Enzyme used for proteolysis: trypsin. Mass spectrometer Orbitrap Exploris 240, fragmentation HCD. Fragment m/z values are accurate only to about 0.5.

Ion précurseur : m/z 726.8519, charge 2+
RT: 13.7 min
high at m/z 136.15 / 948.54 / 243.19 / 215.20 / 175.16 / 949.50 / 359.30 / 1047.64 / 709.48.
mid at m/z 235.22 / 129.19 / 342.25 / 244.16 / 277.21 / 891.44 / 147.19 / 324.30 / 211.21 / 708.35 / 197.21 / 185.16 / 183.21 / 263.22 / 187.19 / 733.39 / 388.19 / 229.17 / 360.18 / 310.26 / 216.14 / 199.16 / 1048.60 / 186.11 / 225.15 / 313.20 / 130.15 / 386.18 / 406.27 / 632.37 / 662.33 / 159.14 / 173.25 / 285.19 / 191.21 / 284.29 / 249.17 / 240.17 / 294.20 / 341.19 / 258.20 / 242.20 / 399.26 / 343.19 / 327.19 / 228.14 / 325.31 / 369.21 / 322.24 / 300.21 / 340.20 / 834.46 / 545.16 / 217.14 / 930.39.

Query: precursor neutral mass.
Applying (m/z − 1.00728) × 2 yields 1451.689 Da.

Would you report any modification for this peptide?
Modifications to report: none.

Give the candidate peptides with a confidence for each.
ELYVGGTTSGEPSR 0.99

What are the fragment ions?
imm(Y) at 136.15, y1+ at 175.16, a2+ at 215.20, b2-H2O+ at 225.15, b2+ at 243.19, y3-NH3+ at 342.25, y3+ at 359.30, y3+ M+1 at 360.18, b3-H2O+ at 388.19, b3+ at 406.27, y6+ at 632.37, y7+ at 733.39, y8+ at 834.46, y9+ at 891.44, y10+ at 948.54, y10+ M+1 at 949.50, y11+ at 1047.64, y11+ M+1 at 1048.60

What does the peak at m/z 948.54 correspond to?
For m/z 948.54, the assignment is y10+: the last 10 residues (GGTTSGEPSR), charge 1+.

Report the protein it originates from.
Serine/arginine repetitive matrix protein 1 (LOC411655, A0A7M7MPC1), residues 80 to 93.

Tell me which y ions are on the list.
y1, y3, y6, y7, y8, y9, y10 and y11.